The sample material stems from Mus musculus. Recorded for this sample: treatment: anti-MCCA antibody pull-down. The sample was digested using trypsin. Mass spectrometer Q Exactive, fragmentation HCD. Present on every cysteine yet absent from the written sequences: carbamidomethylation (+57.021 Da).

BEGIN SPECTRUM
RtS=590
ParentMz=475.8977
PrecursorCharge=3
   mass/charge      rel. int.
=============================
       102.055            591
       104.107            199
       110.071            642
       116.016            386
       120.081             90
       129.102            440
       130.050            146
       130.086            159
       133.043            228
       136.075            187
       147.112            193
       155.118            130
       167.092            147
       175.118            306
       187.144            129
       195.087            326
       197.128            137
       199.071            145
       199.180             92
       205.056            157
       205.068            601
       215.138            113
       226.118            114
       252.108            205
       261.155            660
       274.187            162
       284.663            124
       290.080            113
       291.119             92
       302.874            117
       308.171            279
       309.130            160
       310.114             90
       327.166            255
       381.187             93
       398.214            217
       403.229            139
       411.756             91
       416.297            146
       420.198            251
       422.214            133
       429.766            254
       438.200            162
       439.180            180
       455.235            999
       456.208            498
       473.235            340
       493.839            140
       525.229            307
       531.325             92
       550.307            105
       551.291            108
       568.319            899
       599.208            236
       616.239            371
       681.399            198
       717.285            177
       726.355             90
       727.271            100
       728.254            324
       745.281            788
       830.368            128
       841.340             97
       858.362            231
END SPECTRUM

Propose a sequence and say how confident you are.
[+26.0157]-KGDECELLGHNK [0.90]

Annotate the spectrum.
Imm-E at 102.055, Imm-H at 110.071, y1-18 at 129.102, y1-17 at 130.086, Imm-C(cam) at 133.043, y1 at 147.112, b1 at 155.118, int GH-28 at 167.092, int GH at 195.087, int HN at 252.108, y2 at 261.155, y5^2 at 284.663, int EC at 290.080, int LGH at 308.171, int GHN at 309.130, b3 at 327.166, y3-17 at 381.187, y3 at 398.214, int LGHN at 422.214, b4-18 at 438.200, b4-17 at 439.180, y4 at 455.235, b4 at 456.208, y5-17 at 551.291, y5 at 568.319, b5-17 at 599.208, b5 at 616.239, y6 at 681.399, a6 at 717.285, b6-18 at 727.271, b6-17 at 728.254, b6 at 745.281, a7 at 830.368, b7-17 at 841.340, b7 at 858.362

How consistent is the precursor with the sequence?
The computed m/z is 475.8979; the error is therefore -0.4 ppm.

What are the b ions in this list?
b1, b3, b4, b5, b6 and b7.